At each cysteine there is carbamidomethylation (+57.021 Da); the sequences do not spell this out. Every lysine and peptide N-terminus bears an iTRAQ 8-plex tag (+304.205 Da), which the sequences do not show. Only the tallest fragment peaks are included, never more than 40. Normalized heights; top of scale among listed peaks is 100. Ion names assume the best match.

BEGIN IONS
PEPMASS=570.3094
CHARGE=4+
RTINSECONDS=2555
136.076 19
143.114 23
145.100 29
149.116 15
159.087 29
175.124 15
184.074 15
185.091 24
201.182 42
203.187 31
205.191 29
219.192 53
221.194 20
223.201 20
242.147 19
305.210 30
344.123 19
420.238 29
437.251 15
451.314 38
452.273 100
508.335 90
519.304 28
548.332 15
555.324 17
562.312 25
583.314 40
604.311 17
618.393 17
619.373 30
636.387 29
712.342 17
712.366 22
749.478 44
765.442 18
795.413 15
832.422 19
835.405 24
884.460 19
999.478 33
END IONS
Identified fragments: 451.314 -> y1 +K | 508.335 -> y2 +G | 636.387 -> y3 +Q | 749.478 -> y4 +L | 452.273 -> b1 +F | 583.314 -> b2 +M | 712.366 -> b3 +E | 884.460 -> b5 +TA | 999.478 -> b6 +D | 619.373 -> y3-17 | 795.413 -> b4-18 | 555.324 -> a2 | 242.147 -> int. LQ | 305.210 -> tag ion
Shortlist:
1. FMETADSTTAAVLQGK	near certain, 99%
Error: -2.2 ppm; Bonds covered: 9 of 15; Measured neutral mass: 2277.208 Da; Residues the ladder does not order: T4-A5, S7-V12

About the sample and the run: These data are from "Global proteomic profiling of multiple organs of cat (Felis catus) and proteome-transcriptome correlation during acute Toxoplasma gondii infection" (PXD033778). The biological source of the sample is Felis catus. Sample conditions: time: 7 days post-infection. Proteolytic enzyme: trypsin. Mass spectrometer: TripleTOF 5600.